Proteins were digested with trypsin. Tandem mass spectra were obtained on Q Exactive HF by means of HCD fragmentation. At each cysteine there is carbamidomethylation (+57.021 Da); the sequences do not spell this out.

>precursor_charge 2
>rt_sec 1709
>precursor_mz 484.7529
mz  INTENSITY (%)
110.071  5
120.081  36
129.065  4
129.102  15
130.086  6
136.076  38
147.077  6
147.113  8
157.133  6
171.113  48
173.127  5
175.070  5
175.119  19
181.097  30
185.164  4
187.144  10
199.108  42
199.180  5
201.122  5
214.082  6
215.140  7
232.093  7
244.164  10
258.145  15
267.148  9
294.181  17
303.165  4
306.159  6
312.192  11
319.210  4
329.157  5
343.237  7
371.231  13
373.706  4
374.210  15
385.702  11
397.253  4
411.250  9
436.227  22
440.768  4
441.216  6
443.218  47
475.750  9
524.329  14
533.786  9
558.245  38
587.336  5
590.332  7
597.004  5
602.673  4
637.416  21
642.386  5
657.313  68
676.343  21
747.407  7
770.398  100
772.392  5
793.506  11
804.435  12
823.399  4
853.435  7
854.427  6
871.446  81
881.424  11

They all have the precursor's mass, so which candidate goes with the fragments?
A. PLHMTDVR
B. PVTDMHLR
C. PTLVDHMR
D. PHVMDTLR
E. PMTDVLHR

Result: C, PTLVDHMR.

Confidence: near certain, 99%
Identified fragments: 175.12 y1, 306.16 y2, 443.22 y3, 558.25 y4, 657.31 y5, 329.16 y5++, 770.40 y6, 385.70 y6++, 871.45 y7, 436.23 y7++, 199.11 b2, 312.19 b3, 853.44 y7-H2O, 854.43 y7-NH3, 181.10 b2-H2O, 294.18 b3-H2O, 171.11 a2, 475.75 precursor-H2O++, 187.14 int(TL-CO), 215.14 int(TL), 110.07 immonium H